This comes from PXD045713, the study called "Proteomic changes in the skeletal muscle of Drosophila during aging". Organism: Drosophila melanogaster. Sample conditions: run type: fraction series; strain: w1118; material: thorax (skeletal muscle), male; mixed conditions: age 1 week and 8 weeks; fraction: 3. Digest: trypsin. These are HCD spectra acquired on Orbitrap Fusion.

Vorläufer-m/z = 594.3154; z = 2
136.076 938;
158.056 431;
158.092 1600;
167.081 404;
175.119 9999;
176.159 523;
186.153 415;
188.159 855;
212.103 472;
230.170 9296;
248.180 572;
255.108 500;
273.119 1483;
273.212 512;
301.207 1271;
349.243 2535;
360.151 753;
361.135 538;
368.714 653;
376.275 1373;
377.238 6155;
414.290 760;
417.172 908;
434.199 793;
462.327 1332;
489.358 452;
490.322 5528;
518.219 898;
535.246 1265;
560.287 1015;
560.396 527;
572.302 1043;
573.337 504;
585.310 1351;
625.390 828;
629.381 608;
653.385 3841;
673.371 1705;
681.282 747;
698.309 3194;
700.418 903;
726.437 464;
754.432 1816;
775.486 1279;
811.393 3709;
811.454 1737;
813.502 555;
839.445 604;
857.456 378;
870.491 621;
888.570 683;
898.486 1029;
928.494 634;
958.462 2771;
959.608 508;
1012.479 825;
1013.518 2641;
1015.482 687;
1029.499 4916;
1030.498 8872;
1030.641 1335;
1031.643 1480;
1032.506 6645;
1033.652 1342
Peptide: [TMT6plex]-FIYTGSDR
Match confidence: 0.99
Molecular formula: C51[13C]4H83N12[15N]O16
Calculated monoisotopic mass: 1186.6185 Da
Precursor mass error: -1.9 ppm
Intensity explained: 57%
Bonds covered: 7 of 7
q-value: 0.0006
Stretches of unproven order: none
Fragment assignments: 136.076 Imm-Y, 158.092 y1-NH3, 175.119 y1, 230.170 tag ion, 273.119 y2-NH3, 349.243 a1, 360.151 y3-NH3, 361.135 internal TGSD, 377.238 b1, 417.172 y4-NH3, 434.199 y4, 462.327 a2, 490.322 b2, 518.219 y5-NH3, 535.246 y5, 585.310 parent-H2O++, 625.390 a3, 653.385 b3, 681.282 y6-NH3, 698.309 y6, 726.437 a4, 754.432 b4, 811.393 y7, 811.454 b5, 870.491 a6, 898.486 b6, 1013.518 b7